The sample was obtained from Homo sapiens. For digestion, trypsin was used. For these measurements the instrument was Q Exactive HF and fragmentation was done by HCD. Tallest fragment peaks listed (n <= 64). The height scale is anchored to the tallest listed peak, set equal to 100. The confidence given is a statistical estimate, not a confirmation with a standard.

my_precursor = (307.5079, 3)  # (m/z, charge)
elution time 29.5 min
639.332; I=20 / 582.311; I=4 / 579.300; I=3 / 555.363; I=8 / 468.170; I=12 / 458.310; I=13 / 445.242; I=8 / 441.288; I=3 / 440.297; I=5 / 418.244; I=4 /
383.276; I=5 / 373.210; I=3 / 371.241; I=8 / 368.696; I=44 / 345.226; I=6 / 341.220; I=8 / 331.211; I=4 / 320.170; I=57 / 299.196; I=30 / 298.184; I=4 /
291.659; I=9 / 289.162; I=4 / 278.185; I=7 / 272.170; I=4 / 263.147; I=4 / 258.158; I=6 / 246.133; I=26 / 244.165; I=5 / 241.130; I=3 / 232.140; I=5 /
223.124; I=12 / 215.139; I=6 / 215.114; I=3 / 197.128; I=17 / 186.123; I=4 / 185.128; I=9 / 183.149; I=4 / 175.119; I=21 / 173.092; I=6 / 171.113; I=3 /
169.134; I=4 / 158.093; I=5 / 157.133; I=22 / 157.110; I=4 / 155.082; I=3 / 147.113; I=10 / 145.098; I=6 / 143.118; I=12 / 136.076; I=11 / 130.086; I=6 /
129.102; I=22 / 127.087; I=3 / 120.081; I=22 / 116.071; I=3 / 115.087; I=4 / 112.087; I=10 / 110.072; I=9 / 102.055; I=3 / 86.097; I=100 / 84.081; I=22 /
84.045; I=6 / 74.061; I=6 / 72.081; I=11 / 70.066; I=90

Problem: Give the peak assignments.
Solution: y1 (175.119), y2 (232.140), y3 (331.211), y4++ (263.147), y5 (582.311), y5++ (291.659), y6 (639.332), y6++ (320.170), y7++ (368.696), y7+++ (246.133), b2 (185.128), y1-H2O (157.110), y1-NH3 (158.093), y2-NH3 (215.114), a2 (157.133), int(PG-CO) (127.087), int(PG) (155.082), imm P (70.066), imm V (72.081), imm L/I (86.097), imm H (110.072), imm R-NH3 (112.087)

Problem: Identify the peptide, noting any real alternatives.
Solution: LAPGGH(cam)VGR
Confidence in the match: probable